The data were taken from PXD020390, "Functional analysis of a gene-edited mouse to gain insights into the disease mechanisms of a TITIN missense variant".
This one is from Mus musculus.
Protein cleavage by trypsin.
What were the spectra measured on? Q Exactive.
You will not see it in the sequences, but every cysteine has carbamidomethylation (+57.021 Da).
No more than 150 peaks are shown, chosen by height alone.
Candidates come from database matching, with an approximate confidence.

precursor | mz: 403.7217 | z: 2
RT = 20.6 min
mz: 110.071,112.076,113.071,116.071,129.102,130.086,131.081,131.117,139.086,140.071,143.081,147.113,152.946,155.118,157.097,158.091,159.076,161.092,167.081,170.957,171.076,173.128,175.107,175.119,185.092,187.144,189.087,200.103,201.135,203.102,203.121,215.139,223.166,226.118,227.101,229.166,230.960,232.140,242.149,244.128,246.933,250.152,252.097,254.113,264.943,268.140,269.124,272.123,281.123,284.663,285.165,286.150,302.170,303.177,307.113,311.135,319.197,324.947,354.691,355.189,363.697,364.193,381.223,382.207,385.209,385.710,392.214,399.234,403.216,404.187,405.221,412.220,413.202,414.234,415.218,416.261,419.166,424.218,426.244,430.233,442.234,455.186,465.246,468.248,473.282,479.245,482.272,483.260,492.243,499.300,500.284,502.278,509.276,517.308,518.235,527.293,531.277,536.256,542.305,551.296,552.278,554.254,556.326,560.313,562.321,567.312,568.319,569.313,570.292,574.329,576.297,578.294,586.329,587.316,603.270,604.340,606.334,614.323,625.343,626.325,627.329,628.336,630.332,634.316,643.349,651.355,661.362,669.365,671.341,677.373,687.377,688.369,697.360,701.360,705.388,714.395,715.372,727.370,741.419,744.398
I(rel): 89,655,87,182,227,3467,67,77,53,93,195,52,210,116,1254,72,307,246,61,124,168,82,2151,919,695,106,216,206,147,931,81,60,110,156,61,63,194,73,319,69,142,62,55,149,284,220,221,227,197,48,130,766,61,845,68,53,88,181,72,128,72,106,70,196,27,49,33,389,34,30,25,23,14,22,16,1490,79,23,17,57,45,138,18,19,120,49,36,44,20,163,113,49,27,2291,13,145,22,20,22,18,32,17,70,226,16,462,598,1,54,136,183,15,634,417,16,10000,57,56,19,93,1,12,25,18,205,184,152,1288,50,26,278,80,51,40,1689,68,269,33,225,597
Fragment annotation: 604.340 is y5+, 517.308 is y4+, 175.107 is a2+, 705.388 is y6+, 416.261 is y3+, 203.102 is b2+, 175.119 is y1+, 303.177 is y2+, 286.150 is y2-NH3+, 185.092 is b2-H2O+, 586.329 is y5-H2O+, 587.316 is y5-NH3+, 399.234 is y3-NH3+, 242.149 is int. LQ, 687.377 is y6-H2O+, 161.092 is int. TS-CO, 272.123 is b3-H2O+, 189.087 is int. TS, 171.076 is int. TS-H2O, 499.300 is y4-H2O+, 285.165 is y2-H2O+, 500.284 is y4-NH3+, 187.144 is int. TL-CO, 158.091 is y1-NH3+, 250.152 is y4-H2O++, 302.170 is int. STL, 215.139 is int. TL, 403.216 is int. TSTL
Possible peptides: {"TTSTLQR": 0.99}
PTMs: none
Elemental formula: C32H59N11O13
Monoisotopic mass: 805.4294 Da
Error: -0.7 ppm
Share of listed intensity explained: 59%
Backbone bonds with an ion: 6 of 6
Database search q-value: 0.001
Source protein: Myomesin-1 (Myom1, Q62234)
Protein positions: 207-213
Species: Mus musculus
Measured neutral mass: 805.429 Da
Order not fixed by the main ion series: none